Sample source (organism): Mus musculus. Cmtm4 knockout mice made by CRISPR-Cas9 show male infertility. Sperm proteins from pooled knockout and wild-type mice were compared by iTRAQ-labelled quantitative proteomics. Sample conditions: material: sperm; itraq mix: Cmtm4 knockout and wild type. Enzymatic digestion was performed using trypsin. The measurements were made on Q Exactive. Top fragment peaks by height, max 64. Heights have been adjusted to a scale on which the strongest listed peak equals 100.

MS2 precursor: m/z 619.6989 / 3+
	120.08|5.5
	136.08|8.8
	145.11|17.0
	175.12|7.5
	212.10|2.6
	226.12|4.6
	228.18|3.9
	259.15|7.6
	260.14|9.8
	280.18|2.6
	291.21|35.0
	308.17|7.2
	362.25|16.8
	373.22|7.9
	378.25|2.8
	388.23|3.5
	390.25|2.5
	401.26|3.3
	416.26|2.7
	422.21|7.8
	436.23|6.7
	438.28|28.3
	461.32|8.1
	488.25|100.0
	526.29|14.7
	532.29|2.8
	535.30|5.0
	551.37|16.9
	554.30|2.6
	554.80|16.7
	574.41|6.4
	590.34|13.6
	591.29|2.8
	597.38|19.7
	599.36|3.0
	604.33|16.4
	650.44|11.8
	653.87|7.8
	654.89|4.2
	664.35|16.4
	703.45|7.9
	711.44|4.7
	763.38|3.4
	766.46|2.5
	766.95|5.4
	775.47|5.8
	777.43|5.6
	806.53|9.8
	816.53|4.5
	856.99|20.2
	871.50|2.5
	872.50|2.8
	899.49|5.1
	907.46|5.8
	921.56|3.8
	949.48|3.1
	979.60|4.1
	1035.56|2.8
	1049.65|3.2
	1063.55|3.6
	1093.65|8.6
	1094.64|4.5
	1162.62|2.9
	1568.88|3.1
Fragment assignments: {"291.21": "y1+", "438.28": "y2+", "551.37": "y3+", "650.44": "y4+", "806.53": "y6+", "921.56": "y7+", "597.38": "y8++", "654.89": "y9++", "711.44": "y10++", "775.47": "y11++", "308.17": "b1+", "436.23": "b2+", "664.35": "b4+", "526.29": "b6++", "554.80": "b7++", "604.33": "b8++", "653.87": "b9++", "766.46": "y11-H2O++", "766.95": "y11-NH3++", "532.29": "b3-NH3+", "280.18": "a1+", "388.23": "DK(+144.10) internal", "120.08": "immonium F", "136.08": "immonium Y", "145.11": "tag ion"}
Best hit: (+144.10)-YQLDK(+144.10)DGVVLFK(+144.10)
Confidence: 0.99
Monoisotopic mass: 1856.0773 Da
Intensity explained: 47%
Bond coverage: 11 of 11
Source protein: Protein disulfide-isomerase (P4hb, P09103)
Protein's organism: Mus musculus
Precursor neutral mass: 1856.075 Da
Order not shown by the fragments: none